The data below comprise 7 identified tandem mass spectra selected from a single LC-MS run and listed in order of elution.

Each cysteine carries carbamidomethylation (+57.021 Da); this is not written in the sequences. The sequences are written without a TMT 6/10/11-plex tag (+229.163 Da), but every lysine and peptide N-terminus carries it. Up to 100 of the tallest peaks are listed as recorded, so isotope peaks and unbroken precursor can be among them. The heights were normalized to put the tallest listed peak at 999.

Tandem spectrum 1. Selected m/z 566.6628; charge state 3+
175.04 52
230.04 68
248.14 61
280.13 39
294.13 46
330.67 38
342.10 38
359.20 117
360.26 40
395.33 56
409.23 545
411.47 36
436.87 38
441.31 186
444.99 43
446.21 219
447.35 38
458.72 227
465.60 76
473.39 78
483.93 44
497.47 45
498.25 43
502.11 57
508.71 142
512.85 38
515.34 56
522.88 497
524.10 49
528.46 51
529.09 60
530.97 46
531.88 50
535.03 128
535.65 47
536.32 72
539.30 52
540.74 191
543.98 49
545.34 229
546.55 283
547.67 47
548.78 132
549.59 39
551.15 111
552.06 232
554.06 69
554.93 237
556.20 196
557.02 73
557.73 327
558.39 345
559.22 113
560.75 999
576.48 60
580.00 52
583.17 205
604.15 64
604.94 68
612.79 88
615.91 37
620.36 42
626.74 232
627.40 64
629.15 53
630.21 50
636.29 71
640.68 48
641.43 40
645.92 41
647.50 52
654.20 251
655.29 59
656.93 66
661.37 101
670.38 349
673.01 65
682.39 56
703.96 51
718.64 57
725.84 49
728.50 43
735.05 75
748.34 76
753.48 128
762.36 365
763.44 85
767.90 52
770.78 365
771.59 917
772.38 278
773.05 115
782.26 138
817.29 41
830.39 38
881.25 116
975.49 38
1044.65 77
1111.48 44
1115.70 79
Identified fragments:
m/z 560.75: p-H2O+++
m/z 409.23: b3++
m/z 522.88: b5++
m/z 762.36: b10++
m/z 670.38: b8++
m/z 558.39: b6++
m/z 654.20: y6+
m/z 626.74: b7++
m/z 458.72: b4++
m/z 446.21: y4+
m/z 583.17: y5+
m/z 556.20: y10++
m/z 441.31: y8++
m/z 508.71: b10+++
m/z 782.26: y7+
m/z 753.48: b10-H2O++
m/z 359.20: y3+
m/z 881.25: y8+
m/z 661.37: b8-H2O++
m/z 1115.70: b6+
m/z 1044.65: b5+
m/z 655.29: y6+ 13C
m/z 175.04: y1+
m/z 1111.48: y10+
m/z 817.29: b3+
m/z 360.26: y3+ 13C
m/z 447.35: y4+ 13C
Ranked matches: {"KTEVQAHSPSR": "secure"}
Bond coverage: 8 of 10

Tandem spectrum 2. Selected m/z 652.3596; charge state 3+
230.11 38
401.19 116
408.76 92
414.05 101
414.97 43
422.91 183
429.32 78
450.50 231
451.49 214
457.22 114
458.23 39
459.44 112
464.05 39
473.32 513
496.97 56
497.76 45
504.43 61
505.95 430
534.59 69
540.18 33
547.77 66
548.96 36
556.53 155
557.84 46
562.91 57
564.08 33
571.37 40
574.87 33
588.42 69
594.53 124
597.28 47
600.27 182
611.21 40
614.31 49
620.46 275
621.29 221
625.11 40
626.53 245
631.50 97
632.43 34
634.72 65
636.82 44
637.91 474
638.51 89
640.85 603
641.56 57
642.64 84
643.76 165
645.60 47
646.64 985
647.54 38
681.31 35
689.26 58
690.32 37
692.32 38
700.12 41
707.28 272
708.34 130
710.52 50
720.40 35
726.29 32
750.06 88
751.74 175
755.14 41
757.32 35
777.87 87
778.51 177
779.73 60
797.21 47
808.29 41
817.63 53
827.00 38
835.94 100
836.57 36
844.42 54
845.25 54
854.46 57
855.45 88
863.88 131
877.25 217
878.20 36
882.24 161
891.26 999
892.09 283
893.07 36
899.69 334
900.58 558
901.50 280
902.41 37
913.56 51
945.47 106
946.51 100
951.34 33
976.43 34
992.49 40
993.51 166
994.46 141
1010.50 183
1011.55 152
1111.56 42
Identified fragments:
m/z 891.26: b15++
m/z 646.64: p-H2O+++
m/z 473.32: b7++
m/z 505.95: y9++
m/z 620.46: b4+
m/z 707.28: b5+
m/z 1010.50: y9+
m/z 422.91: b6++
m/z 556.53: y10++
m/z 708.34: b5+ 13C
m/z 594.53: b15+++
m/z 401.19: y3+
m/z 457.22: b3+ or y8++
m/z 945.47: b7+
m/z 750.06: y13++
m/z 777.87: b13++
m/z 429.32: a3+
m/z 844.42: b6+
m/z 913.56: y8+
m/z 614.31: y5+
m/z 1111.56: y10+
m/z 571.37: b9++
Ranked matches: {"GGIYSHTPVSLGRPER": "secure"}
Bond coverage: 10 of 15

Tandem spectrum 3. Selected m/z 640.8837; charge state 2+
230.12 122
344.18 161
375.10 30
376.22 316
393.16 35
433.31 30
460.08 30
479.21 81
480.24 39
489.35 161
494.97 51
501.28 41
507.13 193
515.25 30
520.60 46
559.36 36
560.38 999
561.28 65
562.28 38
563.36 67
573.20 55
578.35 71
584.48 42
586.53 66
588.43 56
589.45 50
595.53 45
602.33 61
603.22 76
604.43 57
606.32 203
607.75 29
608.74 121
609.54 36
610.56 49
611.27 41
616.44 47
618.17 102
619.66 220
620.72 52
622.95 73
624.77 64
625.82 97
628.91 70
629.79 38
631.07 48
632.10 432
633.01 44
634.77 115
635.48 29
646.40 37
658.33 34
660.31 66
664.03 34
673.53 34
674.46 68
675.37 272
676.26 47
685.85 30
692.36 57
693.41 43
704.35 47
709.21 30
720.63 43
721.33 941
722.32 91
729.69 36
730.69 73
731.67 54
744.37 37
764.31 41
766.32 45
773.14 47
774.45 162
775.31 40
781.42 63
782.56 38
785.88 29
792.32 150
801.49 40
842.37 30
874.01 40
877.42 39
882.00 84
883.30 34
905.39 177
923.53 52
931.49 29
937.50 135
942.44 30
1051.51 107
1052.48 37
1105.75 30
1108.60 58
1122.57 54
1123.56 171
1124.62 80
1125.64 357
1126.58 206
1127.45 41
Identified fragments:
m/z 560.38: y3+
m/z 721.33: b4+
m/z 632.10: p-H2O++
m/z 376.22: y1+
m/z 675.37: y4+
m/z 606.32: b3+
m/z 507.13: b2+
m/z 905.39: b6+
m/z 774.45: y5+
m/z 489.35: y2+
m/z 344.18: b1+
m/z 792.32: b5+
m/z 937.50: y6+
m/z 722.32: b4+ 13C
m/z 479.21: a2+
m/z 578.35: a3+
m/z 561.28: y3+ 13C
m/z 704.35: b4-NH3+
m/z 676.26: y4+ 13C
m/z 658.33: y4-NH3+
Ranked matches: {"NYVDALK": "secure"}
Bond coverage: 6 of 6

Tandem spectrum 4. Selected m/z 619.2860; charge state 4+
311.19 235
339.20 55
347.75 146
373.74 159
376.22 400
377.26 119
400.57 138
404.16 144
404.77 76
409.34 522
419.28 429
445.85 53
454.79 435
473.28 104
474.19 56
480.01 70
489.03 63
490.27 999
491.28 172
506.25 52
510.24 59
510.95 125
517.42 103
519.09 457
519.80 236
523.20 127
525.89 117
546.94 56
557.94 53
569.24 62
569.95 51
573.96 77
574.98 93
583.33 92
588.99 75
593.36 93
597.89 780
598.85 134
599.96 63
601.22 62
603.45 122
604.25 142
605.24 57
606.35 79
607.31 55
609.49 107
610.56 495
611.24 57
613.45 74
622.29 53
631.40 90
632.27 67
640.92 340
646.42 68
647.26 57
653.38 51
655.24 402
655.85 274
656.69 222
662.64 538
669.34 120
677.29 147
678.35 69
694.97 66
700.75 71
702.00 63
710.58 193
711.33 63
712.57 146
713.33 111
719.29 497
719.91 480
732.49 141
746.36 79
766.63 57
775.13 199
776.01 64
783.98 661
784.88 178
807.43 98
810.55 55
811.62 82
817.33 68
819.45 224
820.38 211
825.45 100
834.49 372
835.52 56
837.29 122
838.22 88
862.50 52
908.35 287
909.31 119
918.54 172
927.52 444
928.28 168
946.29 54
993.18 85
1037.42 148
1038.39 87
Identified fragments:
m/z 490.27: y2+
m/z 597.89: y8++
m/z 783.98: y11++
m/z 719.29: y10++
m/z 927.52: b14++
m/z 655.24: y9++
m/z 376.22: y1+
m/z 834.49: b13++
m/z 640.92: b9++
m/z 908.35: b6+
m/z 311.19: y3++
m/z 819.45: y12++ or b5-H2O+
m/z 491.28: y2+ 13C
m/z 918.54: b14-H2O++
m/z 1037.42: b7+
m/z 677.29: b4+
m/z 604.25: y3-NH3+
m/z 732.49: b12-H2O++
m/z 837.29: b5+
m/z 669.34: b10++
m/z 909.31: b6+ 13C
m/z 525.89: y6++
m/z 473.28: y2-NH3+
m/z 807.43: y4+
m/z 583.33: b8++
m/z 1038.39: b7+ 13C
m/z 993.18: b15++ or y5+
m/z 678.35: b4+ 13C
m/z 605.24: y3-NH3+ 13C
m/z 506.25: b2+
Ranked matches: {"FEGNCAEQDGSGWWMNK": "secure"}
Bond coverage: 13 of 16

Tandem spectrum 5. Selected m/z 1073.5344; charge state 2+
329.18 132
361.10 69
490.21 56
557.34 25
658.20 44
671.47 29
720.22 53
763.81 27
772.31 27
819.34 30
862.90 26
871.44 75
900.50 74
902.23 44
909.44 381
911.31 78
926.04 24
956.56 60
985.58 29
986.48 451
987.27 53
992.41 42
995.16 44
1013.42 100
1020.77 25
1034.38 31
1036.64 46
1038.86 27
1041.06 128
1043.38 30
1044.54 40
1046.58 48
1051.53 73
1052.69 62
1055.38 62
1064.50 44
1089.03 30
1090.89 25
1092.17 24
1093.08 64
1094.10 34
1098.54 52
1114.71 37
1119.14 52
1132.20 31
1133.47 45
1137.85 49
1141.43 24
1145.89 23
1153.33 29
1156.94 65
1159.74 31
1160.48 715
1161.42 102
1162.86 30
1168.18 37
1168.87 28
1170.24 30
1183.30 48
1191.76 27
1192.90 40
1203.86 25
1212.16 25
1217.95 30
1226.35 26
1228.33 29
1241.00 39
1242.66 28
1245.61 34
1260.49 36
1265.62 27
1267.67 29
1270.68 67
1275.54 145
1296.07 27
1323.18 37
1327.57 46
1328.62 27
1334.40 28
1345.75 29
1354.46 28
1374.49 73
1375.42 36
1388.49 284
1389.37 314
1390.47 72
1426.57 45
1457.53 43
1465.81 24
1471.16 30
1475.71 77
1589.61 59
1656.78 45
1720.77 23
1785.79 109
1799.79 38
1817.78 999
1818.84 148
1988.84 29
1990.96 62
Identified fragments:
m/z 1817.78: y15+
m/z 1160.48: y9+
m/z 986.48: b7+
m/z 909.44: y15++
m/z 1818.84: y15+ 13C
m/z 1275.54: y10+
m/z 329.18: b1+
m/z 1785.79: b14+
m/z 1161.42: y9+ 13C
m/z 1013.42: y8+
m/z 1475.71: y12+
m/z 871.44: b6+
m/z 361.10: y2+
m/z 1589.61: y13+
m/z 490.21: y3+
m/z 720.22: y5+
m/z 1327.57: b10+
m/z 1133.47: b8+
m/z 1656.78: b13+
m/z 1064.50: p-H2O++
m/z 1799.79: y15-H2O+
m/z 819.34: y6+
m/z 671.47: b4+
m/z 772.31: b5+
m/z 1328.62: b10+ 13C
m/z 557.34: b3+
m/z 1720.77: y14+
Ranked matches: {"VPMNTVDFGHVTEEWR": "secure"}
Bond coverage: 12 of 15

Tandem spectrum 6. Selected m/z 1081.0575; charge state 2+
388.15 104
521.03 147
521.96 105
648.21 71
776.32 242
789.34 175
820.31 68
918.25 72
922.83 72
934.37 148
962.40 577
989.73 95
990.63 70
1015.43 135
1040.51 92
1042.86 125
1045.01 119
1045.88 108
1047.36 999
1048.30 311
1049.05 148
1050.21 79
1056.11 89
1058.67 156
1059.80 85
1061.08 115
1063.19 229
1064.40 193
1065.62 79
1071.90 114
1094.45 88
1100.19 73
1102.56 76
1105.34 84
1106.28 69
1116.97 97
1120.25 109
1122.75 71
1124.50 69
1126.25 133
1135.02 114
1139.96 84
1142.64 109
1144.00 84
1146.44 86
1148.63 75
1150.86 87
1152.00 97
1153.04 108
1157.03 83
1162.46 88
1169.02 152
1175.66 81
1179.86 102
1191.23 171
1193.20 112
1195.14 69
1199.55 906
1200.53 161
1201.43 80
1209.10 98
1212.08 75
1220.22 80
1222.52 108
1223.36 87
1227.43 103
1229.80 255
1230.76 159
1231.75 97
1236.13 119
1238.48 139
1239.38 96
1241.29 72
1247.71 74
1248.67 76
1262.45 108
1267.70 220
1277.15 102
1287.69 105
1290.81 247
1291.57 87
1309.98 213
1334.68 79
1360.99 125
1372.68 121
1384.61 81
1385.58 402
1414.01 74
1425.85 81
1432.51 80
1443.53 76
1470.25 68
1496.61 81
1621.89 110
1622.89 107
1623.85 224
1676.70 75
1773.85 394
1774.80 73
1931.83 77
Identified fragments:
m/z 1199.55: y11+
m/z 962.40: b6+
m/z 1385.58: y12+
m/z 1773.85: y15+
m/z 776.32: b5+
m/z 789.34: y7+
m/z 1200.53: y11+ 13C
m/z 934.37: a6+
m/z 1015.43: y9+
m/z 1372.68: b10+
m/z 1071.90: p-H2O++
m/z 388.15: b2+
m/z 1146.44: b8+
m/z 1496.61: y13-NH3+
m/z 1443.53: b11+
m/z 1102.56: y10+
m/z 1676.70: y14+
m/z 1774.80: y15+ 13C
m/z 918.25: y8+
m/z 922.83: y16++
m/z 648.21: b4+
Ranked matches: {"SAPYQWPSPEAGIELMR": "probable"}
Bond coverage: 11 of 16

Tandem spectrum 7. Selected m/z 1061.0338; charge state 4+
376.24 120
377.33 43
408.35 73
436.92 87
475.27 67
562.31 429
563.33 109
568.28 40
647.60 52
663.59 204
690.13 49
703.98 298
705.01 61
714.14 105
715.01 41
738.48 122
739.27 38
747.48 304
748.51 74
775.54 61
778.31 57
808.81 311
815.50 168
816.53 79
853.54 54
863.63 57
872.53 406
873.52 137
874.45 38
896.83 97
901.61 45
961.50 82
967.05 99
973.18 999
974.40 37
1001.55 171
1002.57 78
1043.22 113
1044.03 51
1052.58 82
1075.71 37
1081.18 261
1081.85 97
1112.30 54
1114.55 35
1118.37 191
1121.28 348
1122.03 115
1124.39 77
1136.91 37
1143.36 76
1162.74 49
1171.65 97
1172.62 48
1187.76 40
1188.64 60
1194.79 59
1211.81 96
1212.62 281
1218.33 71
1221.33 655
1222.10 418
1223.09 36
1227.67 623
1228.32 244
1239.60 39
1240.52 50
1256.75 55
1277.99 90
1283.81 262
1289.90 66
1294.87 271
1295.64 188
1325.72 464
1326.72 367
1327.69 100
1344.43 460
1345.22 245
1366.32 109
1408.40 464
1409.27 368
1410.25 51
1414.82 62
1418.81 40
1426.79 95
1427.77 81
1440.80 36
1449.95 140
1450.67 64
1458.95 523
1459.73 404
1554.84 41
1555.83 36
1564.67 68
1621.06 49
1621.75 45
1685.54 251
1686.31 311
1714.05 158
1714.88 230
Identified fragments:
m/z 1221.33: b21++
m/z 1458.95: b25++
m/z 1408.40: b24++
m/z 1325.72: y11+
m/z 1344.43: b23++
m/z 562.31: y3+
m/z 872.53: y7+
m/z 1326.72: y11+ 13C
m/z 1121.28: b19++
m/z 747.48: b12++
m/z 703.98: b11++
m/z 1294.87: b22++
m/z 1685.54: b29++
m/z 663.59: y11++
m/z 1001.55: y8+
m/z 815.50: y6+
m/z 1714.05: b30++
m/z 873.52: y7+ 13C
m/z 376.24: y1+
m/z 1043.22: b17++
m/z 563.33: y3+ 13C
m/z 714.14: y12++
m/z 1171.65: b20++
m/z 1426.79: y12+
m/z 436.92: y7++
m/z 961.50: b16++
m/z 1427.77: y12+ 13C
m/z 816.53: y6+ 13C
m/z 1002.57: y8+ 13C
m/z 408.35: y6++
m/z 853.54: b14++
m/z 377.33: y1+ 13C
m/z 1554.84: y13+
m/z 568.28: b8++
m/z 1555.83: y13+ 13C
m/z 1114.55: y9+
Ranked matches: {"GSETSHCFTGLSPDTDYGVTVFVQTPNLEGPGVSVK": "secure"}
Bond coverage: 19 of 35

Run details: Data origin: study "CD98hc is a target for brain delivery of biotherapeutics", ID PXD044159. The origin of the sample is Homo sapiens. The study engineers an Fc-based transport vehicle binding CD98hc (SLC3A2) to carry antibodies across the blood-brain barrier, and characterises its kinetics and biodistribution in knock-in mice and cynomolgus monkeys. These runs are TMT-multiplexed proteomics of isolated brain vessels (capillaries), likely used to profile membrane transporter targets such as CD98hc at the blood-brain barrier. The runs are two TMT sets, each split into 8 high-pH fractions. The proteins had been digested by trypsin. Acquisition details: instrument Orbitrap Fusion, fragmentation CID. Fragment masses are of low resolution, good to about 0.5 m/z.